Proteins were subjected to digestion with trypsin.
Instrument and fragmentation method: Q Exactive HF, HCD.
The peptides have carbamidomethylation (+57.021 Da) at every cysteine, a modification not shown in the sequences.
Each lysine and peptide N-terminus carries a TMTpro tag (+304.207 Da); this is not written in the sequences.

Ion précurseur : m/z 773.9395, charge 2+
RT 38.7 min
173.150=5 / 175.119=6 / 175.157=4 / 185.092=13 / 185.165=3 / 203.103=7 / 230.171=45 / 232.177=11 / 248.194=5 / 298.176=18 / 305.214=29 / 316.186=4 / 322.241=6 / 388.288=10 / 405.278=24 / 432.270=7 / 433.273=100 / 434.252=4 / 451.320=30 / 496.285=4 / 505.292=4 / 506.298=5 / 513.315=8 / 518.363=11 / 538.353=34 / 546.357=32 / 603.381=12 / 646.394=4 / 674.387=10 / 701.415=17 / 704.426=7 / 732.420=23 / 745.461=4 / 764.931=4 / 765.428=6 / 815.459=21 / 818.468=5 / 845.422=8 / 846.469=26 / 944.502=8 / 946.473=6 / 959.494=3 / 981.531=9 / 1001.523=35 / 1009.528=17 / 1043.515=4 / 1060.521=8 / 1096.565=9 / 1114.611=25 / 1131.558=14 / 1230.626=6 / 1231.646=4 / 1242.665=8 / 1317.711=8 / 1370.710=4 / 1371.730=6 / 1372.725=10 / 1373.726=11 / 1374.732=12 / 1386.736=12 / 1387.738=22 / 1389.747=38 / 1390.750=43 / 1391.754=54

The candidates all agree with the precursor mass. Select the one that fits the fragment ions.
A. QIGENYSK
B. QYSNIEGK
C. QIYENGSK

Option A: QIGENYSK.

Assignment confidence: almost certain
Annotation: tag ion 305.21 | a1 405.28 | b1 433.27 | y1 451.32 | a2 518.36 | y2 538.35 | b2 546.36 | b3 603.38 | y3 701.42 | a4 704.43 | b4 732.42 | precursor-H2O++ 764.93 | precursor-NH3++ 765.43 | y4 815.46 | a5 818.47 | b5 846.47 | y5 944.50 | a6 981.53 | y6 1001.52 | b6 1009.53 | b7 1096.57 | y7 1114.61